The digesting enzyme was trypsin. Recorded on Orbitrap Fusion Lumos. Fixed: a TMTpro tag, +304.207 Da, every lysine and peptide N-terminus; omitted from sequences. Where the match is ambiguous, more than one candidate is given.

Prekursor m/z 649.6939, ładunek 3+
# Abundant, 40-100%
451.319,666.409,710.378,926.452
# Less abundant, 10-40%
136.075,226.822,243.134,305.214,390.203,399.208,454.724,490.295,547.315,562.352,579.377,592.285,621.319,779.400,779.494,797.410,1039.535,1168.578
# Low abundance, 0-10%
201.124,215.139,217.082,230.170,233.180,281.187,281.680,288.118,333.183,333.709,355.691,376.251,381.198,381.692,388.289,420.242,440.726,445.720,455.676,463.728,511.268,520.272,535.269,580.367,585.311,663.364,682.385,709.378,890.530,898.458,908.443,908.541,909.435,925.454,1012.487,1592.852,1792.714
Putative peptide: ANGYSELEISQK - firm, 99%
Modifications: only the fixed ones; Backbone bonds with an ion: 11 of 11; Measured neutral mass: 1946.060 Da; Stretches of unproven order: none
Peaks accounted for: 136.075 immonium Y; 201.124 internal IS; 215.139 internal EL-CO; 217.082 internal SE; 243.134 internal EL; 281.680 y2-NH3 2+; 305.214 tag ion; 333.709 y3 2+; 376.251 b1; 451.319 y1; 490.295 b2; 547.315 b3; 562.352 y2-NH3; 579.377 y2; 666.409 y3; 682.385 a4; 710.378 b4; 779.400 b5-H2O; 779.494 y4; 797.410 b5; 890.530 y5-H2O; 898.458 a6; 908.443 b6-H2O; 908.541 y5; 909.435 b6-NH3; 926.452 b6; 1039.535 b7; 1168.578 b8